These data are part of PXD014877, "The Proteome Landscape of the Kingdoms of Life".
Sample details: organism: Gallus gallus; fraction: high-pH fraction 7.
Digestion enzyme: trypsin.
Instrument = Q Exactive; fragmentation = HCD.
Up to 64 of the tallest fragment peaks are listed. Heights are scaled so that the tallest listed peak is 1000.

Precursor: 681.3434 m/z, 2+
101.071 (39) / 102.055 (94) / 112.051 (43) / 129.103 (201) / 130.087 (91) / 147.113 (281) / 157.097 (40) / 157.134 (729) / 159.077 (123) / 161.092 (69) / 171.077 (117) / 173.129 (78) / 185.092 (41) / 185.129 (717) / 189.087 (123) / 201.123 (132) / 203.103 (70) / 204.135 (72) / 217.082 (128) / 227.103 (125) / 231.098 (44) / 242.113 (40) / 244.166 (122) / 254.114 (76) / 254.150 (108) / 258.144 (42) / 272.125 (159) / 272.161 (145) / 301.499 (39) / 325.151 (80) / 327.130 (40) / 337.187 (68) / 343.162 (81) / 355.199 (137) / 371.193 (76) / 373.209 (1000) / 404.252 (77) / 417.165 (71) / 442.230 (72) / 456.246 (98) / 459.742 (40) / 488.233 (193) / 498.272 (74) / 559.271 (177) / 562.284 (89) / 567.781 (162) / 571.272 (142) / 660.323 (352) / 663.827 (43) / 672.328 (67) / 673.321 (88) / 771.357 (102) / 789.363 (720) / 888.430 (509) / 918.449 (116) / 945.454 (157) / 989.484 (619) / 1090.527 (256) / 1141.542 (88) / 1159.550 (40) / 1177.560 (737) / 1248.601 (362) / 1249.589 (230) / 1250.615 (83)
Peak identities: y1+ +K at 147.113 | y4+ +DPE at 488.233 | y5+ +A at 559.271 | y6+ +T at 660.323 | y7+ +E at 789.363 | y8+ +V at 888.430 | y10+ +TT at 1090.527 | y11+ +S at 1177.560 | y12+ +A at 1248.601 | b2+ +IA at 185.129 | b3+ +S at 272.161 | b4+ +T at 373.209 | b10+ at 989.484 | y1-H2O+ at 129.103 | y1-NH3+ at 130.087 | y2-H2O+ at 258.144 | y7-H2O+ at 771.357 | y11-H2O+ at 1159.550 | b3-H2O+ at 254.150 | b4-H2O+ at 355.199 | b5-H2O+ at 456.246 | a2+ at 157.134 | a3+ at 244.166 | int. AS at 159.077 | int. ST-CO at 161.092 | int. ST-H2O at 171.077 | int. TV-CO at 173.129 | int. TT-H2O at 185.092 | int. ST at 189.087 | int. TV at 201.123 | int. TT at 203.103 | int. PE at 227.103 | int. ET at 231.098 | int. ETAD at 417.165 | imm E at 102.055
Top hit: IASTTVETADPEK
How sure: 99%
Other contenders: none in contention
Elemental formula: C57H96N14O24 | Calculated monoisotopic mass: 1360.6722 Da | Precursor mass error: +0.0 ppm | Explained intensity: 78% | Cleavages seen: 11 of 12 | Observed mass: 1360.672 Da